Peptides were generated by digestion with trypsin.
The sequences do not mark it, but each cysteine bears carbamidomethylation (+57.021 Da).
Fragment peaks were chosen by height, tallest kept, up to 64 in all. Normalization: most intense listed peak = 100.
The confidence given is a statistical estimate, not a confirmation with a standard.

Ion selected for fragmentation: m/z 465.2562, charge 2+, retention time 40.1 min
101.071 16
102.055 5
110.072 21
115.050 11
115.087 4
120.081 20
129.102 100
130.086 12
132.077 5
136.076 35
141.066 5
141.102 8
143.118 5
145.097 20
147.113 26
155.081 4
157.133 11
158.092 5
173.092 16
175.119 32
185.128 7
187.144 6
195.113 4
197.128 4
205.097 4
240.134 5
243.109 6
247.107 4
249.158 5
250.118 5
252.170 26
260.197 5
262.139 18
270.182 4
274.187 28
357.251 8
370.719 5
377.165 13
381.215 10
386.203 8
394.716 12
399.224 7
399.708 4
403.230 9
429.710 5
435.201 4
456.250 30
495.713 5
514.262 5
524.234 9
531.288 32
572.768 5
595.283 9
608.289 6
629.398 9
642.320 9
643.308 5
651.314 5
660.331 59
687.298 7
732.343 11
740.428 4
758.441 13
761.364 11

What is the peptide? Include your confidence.
(fo)-LKEQEVR (prob. 90%)

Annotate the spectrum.
y1 at 175.119 | y2 at 274.187 | y3 at 403.230 | y4 at 531.288 | y5 at 660.331 | y6²⁺ at 394.716 | b2 at 270.182 | b3 at 399.224 | y1-NH3 at 158.092 | y3-NH3 at 386.203 | y4-NH3 at 514.262 | y5-H2O at 642.320 | y5-NH3 at 643.308 | b2-H2O at 252.170 | b3-H2O at 381.215 | p-H2O²⁺ at 456.250 | immonium Q at 101.071 | immonium E at 102.055

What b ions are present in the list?
b2 and b3.

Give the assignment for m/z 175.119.
mz=175.119; ion=y1; description=the last residue (R), charge 1+